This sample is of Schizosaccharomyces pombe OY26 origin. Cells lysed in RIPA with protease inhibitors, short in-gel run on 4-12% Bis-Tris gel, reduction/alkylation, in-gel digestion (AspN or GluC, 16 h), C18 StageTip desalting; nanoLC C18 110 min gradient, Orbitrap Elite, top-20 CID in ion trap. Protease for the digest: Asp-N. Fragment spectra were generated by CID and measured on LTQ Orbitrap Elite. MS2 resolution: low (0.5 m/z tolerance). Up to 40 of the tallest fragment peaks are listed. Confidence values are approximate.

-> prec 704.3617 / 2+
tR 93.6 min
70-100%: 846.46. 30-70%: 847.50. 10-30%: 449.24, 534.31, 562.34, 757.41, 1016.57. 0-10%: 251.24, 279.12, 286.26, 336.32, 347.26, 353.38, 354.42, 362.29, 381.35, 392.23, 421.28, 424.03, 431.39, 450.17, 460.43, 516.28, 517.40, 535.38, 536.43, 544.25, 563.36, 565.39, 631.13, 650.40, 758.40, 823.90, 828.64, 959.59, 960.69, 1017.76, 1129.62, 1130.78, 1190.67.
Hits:
  DYLGIPVDGPYKA: 0.99
Modifications: none | Molecular formula: C66H98N14O20 | Calculated monoisotopic mass: 1406.7082 Da | Error: +0.5 ppm | Matched intensity: 88% | Bond coverage: 7 of 12 | Source protein: Adenosylhomocysteinase (pi047, O13639) | Neutral mass: 1406.709 Da
Ions assigned:
251.24	a2
279.12	b2
381.35	y3
392.23	b3
421.28	a4
449.24	b4
450.17	b4 iso1
460.43	y4-H2O
517.40	y5-H2O
534.31	a5
544.25	b5-H2O
562.34	b5
563.36	b5 iso1
565.39	y11²⁺
650.40	y6
758.40	b7
846.46	y8
847.50	y8 iso1
959.59	y9
960.69	y9 iso1
1016.57	y10
1017.76	y10 iso1
1129.62	y11
1130.78	y11 iso1
1190.67	b11